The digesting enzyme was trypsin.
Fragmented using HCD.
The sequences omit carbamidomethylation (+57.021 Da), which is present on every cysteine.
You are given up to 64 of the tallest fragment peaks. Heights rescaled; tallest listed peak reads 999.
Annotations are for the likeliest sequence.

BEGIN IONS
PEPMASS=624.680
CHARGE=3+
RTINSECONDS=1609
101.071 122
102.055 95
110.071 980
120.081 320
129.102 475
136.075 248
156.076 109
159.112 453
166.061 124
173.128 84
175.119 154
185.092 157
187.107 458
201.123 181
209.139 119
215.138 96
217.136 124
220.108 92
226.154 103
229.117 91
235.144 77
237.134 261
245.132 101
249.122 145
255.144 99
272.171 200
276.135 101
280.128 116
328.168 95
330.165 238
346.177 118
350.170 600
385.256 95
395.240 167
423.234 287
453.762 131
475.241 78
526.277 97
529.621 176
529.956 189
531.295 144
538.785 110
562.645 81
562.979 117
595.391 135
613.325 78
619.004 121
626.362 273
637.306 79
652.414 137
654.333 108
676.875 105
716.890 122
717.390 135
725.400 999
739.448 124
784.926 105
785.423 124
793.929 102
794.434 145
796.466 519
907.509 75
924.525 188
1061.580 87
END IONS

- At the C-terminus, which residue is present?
  Arginine, symbol R.

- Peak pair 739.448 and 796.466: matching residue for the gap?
  Subtraction gives 57.018, which matches the residue mass of glycine (G) (57.021).

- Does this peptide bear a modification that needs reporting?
  Negative.

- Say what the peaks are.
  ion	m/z
y1 +R	175.119
y2 +P	272.171
y3 +L	385.256
y5 +PI	595.391
y6 +G	652.414
y7 +S	739.448
y8 +G	796.466
y9 +Q	924.525
y10 +H	1061.580
y10^2	531.295
y12^2 +KY	676.875
y13^2 +P	725.400
y14^2 +H	793.929
y14^3	529.621
y15^3 +V	562.645
b2 +SV	187.107
b4 +VH	423.234
b9^2	538.785
y2-NH3	255.144
y9-H2O^2	453.762
y13-NH3^2	716.890
y14-H2O^2	784.926
y14-NH3^2	785.423
a2	159.112
a4	395.240
p-NH3^3	619.004
int(VH-CO)	209.139
int(PK)	226.154
int(VH)	237.134
int(HPKY)	526.277
int(PKYHQ)	654.333
imm(Q)	101.071
imm(H)	110.071
imm(Y)	136.075
y14^3+i	529.956
y15^3+i	562.979
y13-NH3^2+i	717.390
y14^2+i	794.434

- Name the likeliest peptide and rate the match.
  SVVHPKYHQGSGPILPR
Probability correct: 99%
Other possibilities: none